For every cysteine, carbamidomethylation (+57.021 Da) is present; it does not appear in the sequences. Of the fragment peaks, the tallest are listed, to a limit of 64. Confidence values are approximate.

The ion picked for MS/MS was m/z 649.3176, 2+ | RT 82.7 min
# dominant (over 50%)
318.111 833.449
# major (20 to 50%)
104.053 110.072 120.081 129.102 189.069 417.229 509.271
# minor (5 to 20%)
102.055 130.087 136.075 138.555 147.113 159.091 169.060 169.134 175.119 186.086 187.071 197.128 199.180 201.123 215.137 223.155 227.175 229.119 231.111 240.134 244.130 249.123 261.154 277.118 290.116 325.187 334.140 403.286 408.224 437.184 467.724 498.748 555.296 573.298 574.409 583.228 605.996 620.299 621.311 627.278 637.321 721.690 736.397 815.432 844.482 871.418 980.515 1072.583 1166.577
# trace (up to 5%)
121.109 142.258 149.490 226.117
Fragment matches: Imm-E at 102.055, Imm-M at 104.053, Imm-F at 120.081, y1-H2O at 129.102, y1-NH3 at 130.087, y1 at 147.113, internal GE-H2O at 169.060, internal PV-CO at 169.134, internal GE at 187.071, b2 at 189.069, internal PV at 197.128, internal TF-H2O at 231.111, y2-NH3 at 244.130, internal TF at 249.123, y2 at 261.154, internal EF at 277.118, a3 at 290.116, b3 at 318.111, internal PVQ at 325.187, internal GEF at 334.140, y3 at 408.224, y7++ at 417.229, y4 at 509.271, internal PVQTF at 573.298, y5-NH3 at 620.299, y5 at 637.321, y6 at 736.397, y7-H2O at 815.432, y7 at 833.449, y8 at 980.515, y10 at 1166.577
Interpretation: MGEFPVQTFNK, very strong, 99%
Molecular formula: C59H88N14O17S | Intensity explained: 70% | Bond coverage: 10 of 10 | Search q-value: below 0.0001 | From protein: Acyl-CoA dehydrogenase, short-chain specific (BATR1942_07185, A0ABM5LX68) | Protein's organism: Bacillus atrophaeus | Residues whose order the peaks leave open: none

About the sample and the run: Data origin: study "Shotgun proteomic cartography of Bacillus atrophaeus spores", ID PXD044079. The biological material was derived from Bacillus atrophaeus ATCC 9372. Conditions of this sample: strain: ATCC 9372; material: spores; extract: SDS-PAGE single band, trypsin digest. For digestion, trypsin was used. Spectra from Q Exactive HF.